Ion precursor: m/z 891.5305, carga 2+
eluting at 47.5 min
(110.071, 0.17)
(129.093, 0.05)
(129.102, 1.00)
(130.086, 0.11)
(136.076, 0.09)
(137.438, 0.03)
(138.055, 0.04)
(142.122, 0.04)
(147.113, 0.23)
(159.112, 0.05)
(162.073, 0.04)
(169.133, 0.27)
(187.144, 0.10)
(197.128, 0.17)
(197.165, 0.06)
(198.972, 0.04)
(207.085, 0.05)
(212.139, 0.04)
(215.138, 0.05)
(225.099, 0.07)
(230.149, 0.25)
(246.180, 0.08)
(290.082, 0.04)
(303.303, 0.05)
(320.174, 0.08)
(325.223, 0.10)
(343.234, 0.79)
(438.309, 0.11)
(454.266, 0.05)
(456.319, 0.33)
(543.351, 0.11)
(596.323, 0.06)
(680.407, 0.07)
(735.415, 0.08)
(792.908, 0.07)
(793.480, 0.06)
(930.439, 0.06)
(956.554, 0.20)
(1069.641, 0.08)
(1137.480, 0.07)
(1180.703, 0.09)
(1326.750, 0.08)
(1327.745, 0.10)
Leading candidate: ITKLEQIYLHSLPVK - more likely than not; ITKIEQIYLHSLPVK - less likely
Precursor neutral mass: 1781.046 Da
Peak identities (first sequence): 110.071 Imm-H | 129.102 y1-H2O | 130.086 y1-NH3 | 136.076 Imm-Y | 147.113 y1 | 187.144 a2 | 197.128 b2-H2O | 207.085 int HS-H2O | 212.139 int TK-H2O | 215.138 b2 | 225.099 int HS | 230.149 int TK | 246.180 y2 | 325.223 b3-H2O | 343.234 b3 | 438.309 b4-H2O | 456.319 b4 | 543.351 y5 | 680.407 y6 | 956.554 y8 | 1069.641 y9 | 1326.750 b11 | 1327.745 b11 M+1

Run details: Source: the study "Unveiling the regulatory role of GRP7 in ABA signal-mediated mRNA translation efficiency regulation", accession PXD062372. The analysed material came from Arabidopsis thaliana. Sample conditions: material: seedlings, 3 days old; strain: Col-0; genotype: pACTIN2::FLAG-eL18y transgenic; extract: anti-FLAG immunoprecipitate; method: in-gel digest, nanoLC-MS/MS Q Exactive. Peptides were generated by digestion with trypsin. Fragmented using HCD.